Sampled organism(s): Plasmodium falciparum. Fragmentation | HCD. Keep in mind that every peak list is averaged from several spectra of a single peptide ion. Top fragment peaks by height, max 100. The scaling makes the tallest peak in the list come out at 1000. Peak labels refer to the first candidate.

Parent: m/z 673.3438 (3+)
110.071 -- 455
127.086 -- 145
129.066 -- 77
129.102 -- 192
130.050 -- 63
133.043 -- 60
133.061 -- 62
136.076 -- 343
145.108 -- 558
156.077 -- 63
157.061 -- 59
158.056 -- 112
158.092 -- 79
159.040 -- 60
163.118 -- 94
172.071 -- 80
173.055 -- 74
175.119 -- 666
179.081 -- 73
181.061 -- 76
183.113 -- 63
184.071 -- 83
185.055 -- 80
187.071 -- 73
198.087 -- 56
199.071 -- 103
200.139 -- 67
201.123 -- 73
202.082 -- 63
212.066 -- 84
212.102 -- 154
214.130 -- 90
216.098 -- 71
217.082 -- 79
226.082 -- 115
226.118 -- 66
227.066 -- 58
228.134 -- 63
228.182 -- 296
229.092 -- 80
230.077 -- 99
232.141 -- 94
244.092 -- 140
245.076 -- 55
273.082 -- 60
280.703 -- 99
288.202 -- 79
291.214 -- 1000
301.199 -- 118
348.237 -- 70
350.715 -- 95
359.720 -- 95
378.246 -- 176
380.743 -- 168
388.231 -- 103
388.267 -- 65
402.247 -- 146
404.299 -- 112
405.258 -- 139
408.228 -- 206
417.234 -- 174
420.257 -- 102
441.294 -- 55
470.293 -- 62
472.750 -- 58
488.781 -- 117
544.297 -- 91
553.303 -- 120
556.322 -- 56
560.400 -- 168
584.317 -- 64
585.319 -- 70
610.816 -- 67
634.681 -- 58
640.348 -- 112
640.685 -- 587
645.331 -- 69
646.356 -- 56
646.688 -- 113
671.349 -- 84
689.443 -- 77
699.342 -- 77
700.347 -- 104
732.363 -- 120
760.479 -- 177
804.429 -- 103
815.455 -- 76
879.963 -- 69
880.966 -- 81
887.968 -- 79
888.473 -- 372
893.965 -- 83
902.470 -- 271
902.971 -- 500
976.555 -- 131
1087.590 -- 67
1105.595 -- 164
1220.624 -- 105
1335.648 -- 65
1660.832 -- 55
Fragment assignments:
| m/z | ion |
|---|---|
| 175.119 | y1 +R |
| 288.202 | y2 +L |
| 560.400 | y3 +K(itraq4) |
| 280.703 | y3++ |
| 689.443 | y4 +E |
| 760.479 | y5 +A |
| 380.743 | y5++ |
| 976.555 | y7 +SE |
| 488.781 | y7++ |
| 1105.595 | y8 +E |
| 553.303 | y8++ |
| 1220.624 | y9 +D |
| 610.816 | y9++ |
| 1335.648 | y10 +D |
| 804.429 | y11++ +K(itraq4) |
| 158.092 | y1-NH3 |
| 1087.590 | y8-H2O |
| 544.297 | y8-H2O++ |
| 350.715 | b4-H3PO4++ |
| 815.455 | b5-H3PO4 |
| 408.228 | b5-H3PO4++ |
| 472.750 | b6-H3PO4++ |
| 640.685 | precursor-H3PO4+++ |
| 145.108 | intact tag |
Interpretation: (itraq4)-S(ph)VK(itraq4)DDESEAEK(itraq4)LR
Certainty: 99%
Runners-up: n/a
Modifications: an iTRAQ 4-plex tag on the N-terminus, phosphorylation on S1, an iTRAQ 4-plex tag on K3 and an iTRAQ 4-plex tag on K11
Calculated mass: 2017.0094 Da
Share of listed intensity explained: 31%
Cleavages seen: 10 of 12
Stretches of unproven order: S1-V2, S7-E8